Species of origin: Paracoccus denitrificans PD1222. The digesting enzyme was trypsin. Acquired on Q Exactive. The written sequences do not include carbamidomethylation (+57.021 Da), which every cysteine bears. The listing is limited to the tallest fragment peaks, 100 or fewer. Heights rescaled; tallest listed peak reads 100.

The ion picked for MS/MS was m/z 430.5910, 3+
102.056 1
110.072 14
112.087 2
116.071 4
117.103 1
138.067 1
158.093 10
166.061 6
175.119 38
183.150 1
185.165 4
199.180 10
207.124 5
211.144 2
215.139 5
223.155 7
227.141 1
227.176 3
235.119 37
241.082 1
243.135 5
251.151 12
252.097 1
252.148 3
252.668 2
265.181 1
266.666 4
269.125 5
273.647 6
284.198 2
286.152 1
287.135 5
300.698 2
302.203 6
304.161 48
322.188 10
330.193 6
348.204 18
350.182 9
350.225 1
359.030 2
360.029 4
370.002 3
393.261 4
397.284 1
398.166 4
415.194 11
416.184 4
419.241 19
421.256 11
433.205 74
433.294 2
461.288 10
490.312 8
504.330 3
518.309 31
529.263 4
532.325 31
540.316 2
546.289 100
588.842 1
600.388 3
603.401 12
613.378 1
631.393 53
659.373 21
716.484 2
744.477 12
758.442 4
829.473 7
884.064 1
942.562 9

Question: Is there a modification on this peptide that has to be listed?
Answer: The answer is no.

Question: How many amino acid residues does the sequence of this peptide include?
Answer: 11 residues.

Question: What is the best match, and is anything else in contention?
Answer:
#1 IPHLAVIIEER (confident, 99%)

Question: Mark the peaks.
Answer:
- 546.289: y4+
- 433.205: y3+
- 631.393: b6+
- 304.161: y2+
- 175.119: y1+
- 235.119: PH internal
- 532.325: b5+
- 518.309: PHLAV internal
- 659.373: y5+
- 419.241: PHLA internal
- 348.204: b3+
- 110.072: immonium H
- 251.151: HL internal
- 603.401: a6+
- 744.477: b7+
- 415.194: y3-H2O+
- 421.256: HLAV internal
- 199.180: II-CO internal
- 322.188: HLA internal
- 158.093: y1-NH3+
- 461.288: b4+
- 942.562: y8+
- 829.473: y7+
- 223.155: HL-CO internal
- 273.647: y4++
- 330.193: y5++
- 207.124: PH-CO internal
- 287.135: y2-NH3+
- 243.135: IE internal
- 215.139: IE-CO internal
- 529.263: y4-NH3+
- 758.442: y6+
- 266.666: b5++
- 504.330: a5+
- 227.176: II internal
- 433.294: a4+
- 716.484: a7+
- 284.198: LAV internal
- 540.316: y9++
- 112.087: immonium R-NH3
- 211.144: b2+
- 286.152: y2-H2O+
- 588.842: y10++
- 183.150: a2+
- 102.056: immonium E
- 613.378: b6-H2O+
- 397.284: LAVI internal

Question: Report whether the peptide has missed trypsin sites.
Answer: No, none.

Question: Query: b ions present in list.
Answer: b2, b3, b4, b5, b6 and b7.